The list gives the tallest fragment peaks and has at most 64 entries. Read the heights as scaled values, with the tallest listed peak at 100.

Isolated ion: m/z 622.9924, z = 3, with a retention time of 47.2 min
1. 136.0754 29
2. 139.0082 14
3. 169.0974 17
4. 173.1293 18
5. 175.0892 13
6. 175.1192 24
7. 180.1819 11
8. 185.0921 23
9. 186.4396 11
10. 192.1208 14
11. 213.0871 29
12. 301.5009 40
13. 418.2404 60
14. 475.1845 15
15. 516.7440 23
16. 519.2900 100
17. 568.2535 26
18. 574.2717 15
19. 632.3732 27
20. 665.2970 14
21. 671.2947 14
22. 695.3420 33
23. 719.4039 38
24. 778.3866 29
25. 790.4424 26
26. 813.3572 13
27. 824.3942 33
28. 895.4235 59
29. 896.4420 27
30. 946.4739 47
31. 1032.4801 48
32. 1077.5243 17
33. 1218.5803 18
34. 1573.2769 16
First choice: AMVEHPIPAMASITGSVR
Posterior probability: 99%
PTMs: none | Share of listed intensity explained: 47% | Cleavages seen: 10 of 17 | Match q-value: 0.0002 | Residues the ladder does not order: A1-H5, P8-A9, G15-V17
Peak identities: 175.1192: y1, 418.2404: y4, 519.2900: y5, 632.3732: y6, 719.4039: y7, 790.4424: y8, 568.2535: b5, 665.2970: b6, 778.3866: b7, 946.4739: b9, 1077.5243: b10, 175.0892: a2, 169.0974: internal PA
Probable co-eluting peptide: FPDFDTIHAEYTGQRA (3+, m/z 623.29): 695.3420: y6, 824.3942: y7, 895.4235: y8, 1032.4801: y9

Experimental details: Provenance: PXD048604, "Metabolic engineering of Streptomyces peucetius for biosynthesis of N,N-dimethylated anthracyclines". The origin of the sample is Streptomyces peucetius subsp. caesius. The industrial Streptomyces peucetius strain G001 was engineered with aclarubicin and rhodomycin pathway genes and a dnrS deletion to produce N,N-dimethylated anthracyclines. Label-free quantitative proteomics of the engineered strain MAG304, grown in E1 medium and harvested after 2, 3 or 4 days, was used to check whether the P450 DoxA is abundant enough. Protein cleavage by trypsin. The instrument in this experiment was Q Exactive HF; ions were fragmented by HCD.